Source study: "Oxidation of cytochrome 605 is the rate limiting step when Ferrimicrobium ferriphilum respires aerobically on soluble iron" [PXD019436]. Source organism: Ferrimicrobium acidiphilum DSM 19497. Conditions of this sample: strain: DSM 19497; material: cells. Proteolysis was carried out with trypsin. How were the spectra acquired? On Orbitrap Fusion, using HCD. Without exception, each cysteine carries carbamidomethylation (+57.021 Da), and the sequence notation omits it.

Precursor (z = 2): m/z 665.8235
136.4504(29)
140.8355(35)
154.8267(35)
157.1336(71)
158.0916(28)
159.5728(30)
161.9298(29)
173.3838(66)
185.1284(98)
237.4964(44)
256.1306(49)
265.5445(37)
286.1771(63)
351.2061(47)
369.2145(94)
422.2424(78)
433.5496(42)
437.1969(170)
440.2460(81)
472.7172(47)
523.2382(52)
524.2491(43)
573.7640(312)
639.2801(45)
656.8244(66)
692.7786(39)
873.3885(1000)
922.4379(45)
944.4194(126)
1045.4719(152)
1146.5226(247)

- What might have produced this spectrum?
  AITTAPHDDSFR
Chance of being right: 99%

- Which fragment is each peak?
  873.3885 [y7] | 573.7640 [y10^2] | 1146.5226 [y10] | 437.1969 [y7^2] | 1045.4719 [y9] | 944.4194 [y8] | 185.1284 [b2] | 369.2145 [b4-H2O] | 440.2460 [b5-H2O] | 157.1336 [a2] | 656.8244 [precursor-H2O^2] | 286.1771 [b3] | 523.2382 [y9^2] | 472.7172 [y8^2] | 639.2801 [y5] | 922.4379 [b9] | 524.2491 [y4] | 158.0916 [y1-NH3]

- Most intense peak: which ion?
  That peak, m/z 873.3885, is y7: the last 7 residues (PHDDSFR), charge 1+.

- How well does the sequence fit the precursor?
  The calculated m/z is 665.8229, so the error is +0.8 ppm.

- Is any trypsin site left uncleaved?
  No site was missed.

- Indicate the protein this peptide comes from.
  Lipoprotein (FEAC_01830, A0A0D8FYD6), residues 44 to 55.